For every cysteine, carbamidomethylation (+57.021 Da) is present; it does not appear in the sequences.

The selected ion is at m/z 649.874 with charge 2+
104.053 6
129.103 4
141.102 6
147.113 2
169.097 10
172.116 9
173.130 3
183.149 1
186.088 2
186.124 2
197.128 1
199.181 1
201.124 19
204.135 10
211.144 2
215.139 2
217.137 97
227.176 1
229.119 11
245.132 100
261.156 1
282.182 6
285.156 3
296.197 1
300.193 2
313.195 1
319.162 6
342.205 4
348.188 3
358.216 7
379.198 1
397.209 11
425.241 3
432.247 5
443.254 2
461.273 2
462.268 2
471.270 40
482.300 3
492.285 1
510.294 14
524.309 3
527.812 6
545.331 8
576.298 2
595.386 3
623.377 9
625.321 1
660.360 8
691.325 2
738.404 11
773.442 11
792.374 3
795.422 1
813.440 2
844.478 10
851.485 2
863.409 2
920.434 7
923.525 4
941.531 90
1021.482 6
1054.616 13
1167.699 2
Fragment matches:
147.11: y1 +K
204.14: y2 +G
319.16: y3 +D
432.25: y4 +I
545.33: y5 +L
660.36: y6 +D
773.44: y7 +L
844.48: y8 +A
941.53: y9 +P
471.27: y9²⁺
1054.62: y10 +I
527.81: y10²⁺
1167.70: y11 +I
245.13: b2 +MI
358.22: b3 +I
129.10: y1-H2O
186.12: y2-H2O
923.53: y9-H2O
462.27: y9-H2O²⁺
217.14: a2
141.10: int PA-CO
169.10: int PA
183.15: int IP-CO
199.18: int II-CO
211.14: int IP
227.18: int II
282.18: int IPA
397.21: int PALD
510.29: int PALDL
623.38: int PALDLI
104.05: immonium M
Possible sequences:
  MIIPALDLIDGK (prob. 99%)
PTMs: none
Share of listed intensity explained: 80%
Bond coverage: 11 of 11
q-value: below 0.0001
Protein match: 1-(5-phosphoribosyl)-5-[(5-phosphoribosylamino)methylideneamino] imidazole-4-carboxamide isomerase 1 (hisA1, Q7N6I4)
Stretches of unproven order: none
Looks chimeric with: DLITVVANVTGATDDLSNK (3+, m/z 649.34): b2 229.12, y2 261.16, b3 342.21, y3 348.19, b4 443.25, y4 461.27, y5 576.30, y6 691.33, y7 792.37, y8 863.41, y9 920.43, y10 1021.48

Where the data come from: The biological source of the sample is Photorhabdus laumondii. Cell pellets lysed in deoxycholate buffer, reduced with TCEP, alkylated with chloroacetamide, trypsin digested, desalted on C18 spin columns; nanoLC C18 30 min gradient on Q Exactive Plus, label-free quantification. The peptides result from digestion with trypsin.